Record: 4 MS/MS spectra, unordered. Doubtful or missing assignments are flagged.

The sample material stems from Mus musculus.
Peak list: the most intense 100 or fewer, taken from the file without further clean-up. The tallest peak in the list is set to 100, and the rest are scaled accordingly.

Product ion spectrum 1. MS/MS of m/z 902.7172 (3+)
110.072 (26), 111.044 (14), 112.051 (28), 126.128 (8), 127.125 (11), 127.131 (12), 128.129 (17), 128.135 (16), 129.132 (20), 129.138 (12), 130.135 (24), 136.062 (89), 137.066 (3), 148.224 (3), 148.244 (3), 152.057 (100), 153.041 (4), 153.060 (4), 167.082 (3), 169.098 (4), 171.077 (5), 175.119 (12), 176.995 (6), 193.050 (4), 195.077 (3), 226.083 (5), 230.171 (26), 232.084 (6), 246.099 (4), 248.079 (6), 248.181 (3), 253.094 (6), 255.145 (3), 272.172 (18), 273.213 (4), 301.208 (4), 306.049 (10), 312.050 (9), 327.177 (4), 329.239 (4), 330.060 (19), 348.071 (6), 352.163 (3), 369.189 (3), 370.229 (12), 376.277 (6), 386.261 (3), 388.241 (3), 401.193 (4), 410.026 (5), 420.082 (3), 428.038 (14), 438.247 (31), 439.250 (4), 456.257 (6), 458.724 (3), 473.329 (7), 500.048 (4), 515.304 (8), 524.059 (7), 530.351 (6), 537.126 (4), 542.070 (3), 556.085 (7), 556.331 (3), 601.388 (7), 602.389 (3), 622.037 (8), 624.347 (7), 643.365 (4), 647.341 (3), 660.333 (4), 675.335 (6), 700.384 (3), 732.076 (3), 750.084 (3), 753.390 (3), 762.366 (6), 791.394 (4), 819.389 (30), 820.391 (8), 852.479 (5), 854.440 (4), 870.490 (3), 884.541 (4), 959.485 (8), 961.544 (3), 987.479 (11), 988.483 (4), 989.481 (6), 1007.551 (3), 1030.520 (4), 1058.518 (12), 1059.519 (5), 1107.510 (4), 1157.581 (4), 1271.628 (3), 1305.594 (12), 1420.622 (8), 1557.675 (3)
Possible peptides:
#1 [+229.1629]-VGEC[+57.0215]SGPAAVNNSS[+79.9663]DTES[+79.9663]VPSPR - very weak, 35%
#2 [+229.1629]-VGEC[+57.0215]SGPAAVNNSS[+79.9663]DTESVPS[+79.9663]PR - very weak, 30%
#3 [+229.1629]-VGEC[+57.0215]SGPAAVNNS[+79.9663]SDTES[+79.9663]VPSPR - very weak, 20%
#4 [+229.1629]-VGEC[+57.0215]SGPAAVNNS[+79.9663]SDTESVPS[+79.9663]PR - very weak, 15%
Ions assigned for the first candidate:
126.13,tag reporter
127.13,tag reporter
127.13,tag reporter
128.13,tag reporter
128.14,tag reporter
129.13,tag reporter
129.14,tag reporter
130.14,tag reporter
175.12,y1
230.17,intact tag
255.15,y2-NH3
272.17,y2
329.24,b1
386.26,b2
438.25,y4-H2O
439.25,y4-H2O 13C
456.26,y4
515.30,b3
624.35,y6-H3PO4
647.34,a4
675.34,b4
753.39,y7-H3PO4
762.37,b5
791.39,a6
819.39,b6
820.39,b6 13C
854.44,y8-H3PO4
959.49,a8
987.48,b8
988.48,b8 13C
1030.52,a9
1058.52,b9
1059.52,b9 13C
1157.58,b10
1271.63,b11

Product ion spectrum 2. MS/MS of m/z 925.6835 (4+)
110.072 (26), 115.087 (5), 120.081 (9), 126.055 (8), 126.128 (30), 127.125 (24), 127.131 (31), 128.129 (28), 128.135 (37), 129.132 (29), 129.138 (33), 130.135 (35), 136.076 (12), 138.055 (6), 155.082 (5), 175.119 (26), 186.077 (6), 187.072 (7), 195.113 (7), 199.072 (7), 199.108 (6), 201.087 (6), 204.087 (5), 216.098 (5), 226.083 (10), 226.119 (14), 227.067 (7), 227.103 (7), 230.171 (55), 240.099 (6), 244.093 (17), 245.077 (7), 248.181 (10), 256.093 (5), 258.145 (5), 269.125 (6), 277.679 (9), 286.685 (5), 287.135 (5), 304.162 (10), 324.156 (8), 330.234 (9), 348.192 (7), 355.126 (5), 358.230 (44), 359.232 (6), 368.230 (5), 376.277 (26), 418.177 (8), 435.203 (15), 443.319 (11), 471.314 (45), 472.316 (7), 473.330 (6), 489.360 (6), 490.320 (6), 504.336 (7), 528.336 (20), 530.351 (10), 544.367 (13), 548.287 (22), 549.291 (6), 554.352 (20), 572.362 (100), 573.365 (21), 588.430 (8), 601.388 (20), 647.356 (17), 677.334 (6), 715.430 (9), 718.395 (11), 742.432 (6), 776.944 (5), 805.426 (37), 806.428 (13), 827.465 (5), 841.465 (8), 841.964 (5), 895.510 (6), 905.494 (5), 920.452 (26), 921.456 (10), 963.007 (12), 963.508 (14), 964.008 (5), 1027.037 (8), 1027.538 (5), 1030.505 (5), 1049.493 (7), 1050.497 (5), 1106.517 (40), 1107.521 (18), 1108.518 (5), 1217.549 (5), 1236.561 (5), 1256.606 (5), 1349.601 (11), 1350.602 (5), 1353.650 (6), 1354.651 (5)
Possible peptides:
#1 [+229.1629]-QLTPPEGSSK[+229.1629]S[+79.9663]EQDQAENEGEDSAVLMER - moderate, 65%
#2 [+229.1629]-QLTPPEGS[+79.9663]SK[+229.1629]SEQDQAENEGEDSAVLMER - very weak, 20%
#3 [+229.1629]-QLTPPEGSS[+79.9663]K[+229.1629]SEQDQAENEGEDSAVLMER - very weak, 10%
Ions assigned for the first candidate:
126.13,tag reporter
127.13,tag reporter
127.13,tag reporter
128.13,tag reporter
128.14,tag reporter
129.13,tag reporter
129.14,tag reporter
130.14,tag reporter
175.12,y1
187.07,EG internal
195.11,PP internal
199.11,TP internal
201.09,AE internal
216.10,QD-CO internal
227.07,ED-H2O internal
227.10,PE internal
230.17,intact tag
244.09,QD internal
245.08,ED internal
258.15,SAV internal
287.14,y2-NH3
304.16,y2
324.16,PPE internal
330.23,a1
358.23,b1
359.23,b1 13C
418.18,y3-NH3
435.20,y3
443.32,a2
471.31,b2
472.32,b2 13C
544.37,a3
548.29,y4
549.29,y4 13C
554.35,b3-H2O
572.36,b3
573.37,b3 13C
647.36,y5
718.40,y6
742.43,b10 2+
776.94,b11-H3PO4 2+
805.43,y7
806.43,y7 13C
841.47,b12-H3PO4 2+
841.96,b12-H3PO4 2+ 13C
895.51,b6
905.49,b13-H3PO4 2+
920.45,y8
921.46,y8 13C
963.01,b14-H3PO4 2+
963.51,b14-H3PO4 2+ 13C
964.01,b14-H3PO4 2+ 13C2
1027.04,b15-H3PO4 2+
1027.54,b15-H3PO4 2+ 13C
1049.49,y9
1050.50,y9 13C
1106.52,y10
1107.52,y10 13C
1108.52,y10 13C2
1217.55,y11-H2O
1349.60,y12
1350.60,y12 13C

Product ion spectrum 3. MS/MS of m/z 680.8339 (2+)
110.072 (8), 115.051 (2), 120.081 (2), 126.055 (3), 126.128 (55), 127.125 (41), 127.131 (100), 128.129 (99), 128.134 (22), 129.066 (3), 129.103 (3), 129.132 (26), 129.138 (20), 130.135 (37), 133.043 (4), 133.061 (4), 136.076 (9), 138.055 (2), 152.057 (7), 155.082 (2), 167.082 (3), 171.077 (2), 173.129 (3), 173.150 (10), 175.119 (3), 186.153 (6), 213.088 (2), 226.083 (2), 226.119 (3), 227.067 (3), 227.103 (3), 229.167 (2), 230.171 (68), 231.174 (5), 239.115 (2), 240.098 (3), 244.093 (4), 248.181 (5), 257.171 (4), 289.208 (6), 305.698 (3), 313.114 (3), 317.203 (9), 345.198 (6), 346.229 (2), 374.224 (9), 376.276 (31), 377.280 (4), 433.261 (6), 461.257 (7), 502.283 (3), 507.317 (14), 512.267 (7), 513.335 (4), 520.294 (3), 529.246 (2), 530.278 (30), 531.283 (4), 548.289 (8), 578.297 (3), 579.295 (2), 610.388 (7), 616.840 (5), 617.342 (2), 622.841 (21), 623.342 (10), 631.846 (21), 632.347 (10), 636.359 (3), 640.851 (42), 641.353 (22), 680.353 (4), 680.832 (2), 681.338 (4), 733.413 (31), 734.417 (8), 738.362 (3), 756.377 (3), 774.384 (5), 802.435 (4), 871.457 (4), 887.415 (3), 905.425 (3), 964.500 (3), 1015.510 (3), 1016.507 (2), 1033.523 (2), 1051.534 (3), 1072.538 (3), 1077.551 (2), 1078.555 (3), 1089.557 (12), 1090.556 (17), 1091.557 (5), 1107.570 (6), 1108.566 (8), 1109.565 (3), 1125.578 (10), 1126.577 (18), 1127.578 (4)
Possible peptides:
#1 [+229.1629]-SGSS[+79.9663]PEMK[+229.1629] - strong, 95%
Molecular formula: C48[13C]8H96N11[15N]2O21PS
Share of listed intensity explained: 63%
Ions assigned:
126.13,tag reporter
127.13,tag reporter
127.13,tag reporter
128.13,tag reporter
128.13,tag reporter
129.13,tag reporter
129.14,tag reporter
130.14,tag reporter
230.17,intact tag
231.17,intact tag 13C
289.21,a1
317.20,b1
346.23,a2
374.22,b2
376.28,y1
377.28,y1 13C
433.26,a3
461.26,b3
507.32,y2
530.28,b4-H3PO4
531.28,b4-H3PO4 13C
631.85,parent-H3PO4 2+
632.35,parent-H3PO4 2+ 13C
636.36,y3
680.83,parent 2+
733.41,y4
734.42,y4 13C
756.38,b6-H3PO4
802.44,y5-H3PO4
887.42,b7-H3PO4

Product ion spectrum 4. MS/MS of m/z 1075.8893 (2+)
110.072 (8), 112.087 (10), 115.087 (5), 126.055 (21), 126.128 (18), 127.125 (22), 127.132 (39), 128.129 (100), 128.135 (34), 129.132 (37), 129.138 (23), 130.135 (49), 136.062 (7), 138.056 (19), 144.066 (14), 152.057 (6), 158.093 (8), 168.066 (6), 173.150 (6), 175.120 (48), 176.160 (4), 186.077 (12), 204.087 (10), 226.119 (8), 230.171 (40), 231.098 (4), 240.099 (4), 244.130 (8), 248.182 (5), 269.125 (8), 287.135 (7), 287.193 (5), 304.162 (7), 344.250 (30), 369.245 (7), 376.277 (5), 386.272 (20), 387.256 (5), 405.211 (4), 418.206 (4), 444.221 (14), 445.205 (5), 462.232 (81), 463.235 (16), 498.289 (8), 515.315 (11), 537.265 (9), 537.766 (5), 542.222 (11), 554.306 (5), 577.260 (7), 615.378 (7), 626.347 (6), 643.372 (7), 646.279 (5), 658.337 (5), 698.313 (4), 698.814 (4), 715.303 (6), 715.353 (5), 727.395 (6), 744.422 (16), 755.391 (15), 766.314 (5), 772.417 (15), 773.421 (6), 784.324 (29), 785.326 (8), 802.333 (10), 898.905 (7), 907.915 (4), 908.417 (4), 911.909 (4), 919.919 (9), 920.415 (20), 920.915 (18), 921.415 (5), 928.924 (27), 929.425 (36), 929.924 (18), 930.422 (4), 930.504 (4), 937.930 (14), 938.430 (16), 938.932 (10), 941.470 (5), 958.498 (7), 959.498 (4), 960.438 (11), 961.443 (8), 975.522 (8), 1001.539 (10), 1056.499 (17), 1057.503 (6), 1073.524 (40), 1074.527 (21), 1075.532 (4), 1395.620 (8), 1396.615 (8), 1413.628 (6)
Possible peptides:
#1 [+229.1629]-REQEWDS[+79.9663]S[+79.9663]S[+79.9663]DGTER - very strong, 99%
Molecular formula: C74[13C]4H123N23[15N]O41P3
Share of listed intensity explained: 58%
Ions assigned:
112.09,imm R-NH3
126.13,tag reporter
127.13,tag reporter
127.13,tag reporter
128.13,tag reporter
128.14,tag reporter
129.13,tag reporter
129.14,tag reporter
130.14,tag reporter
158.09,y1-NH3
175.12,y1
230.17,intact tag
287.14,y2-NH3
304.16,y2
386.27,b1
405.21,y3
444.22,y4-H2O
445.21,y4-NH3
462.23,y4
463.24,y4 13C
498.29,b2-NH3
515.32,b2
577.26,y5
615.38,a3
626.35,b3-NH3
643.37,b3
646.28,y6-H3PO4
744.42,a4
755.39,b4-NH3
772.42,b4
773.42,b4 13C
930.50,a5
941.47,b5-NH3
958.50,b5
959.50,b5 13C
1056.50,b6-NH3
1057.50,b6-NH3 13C
1073.52,b6
1074.53,b6 13C
1075.53,b6 13C2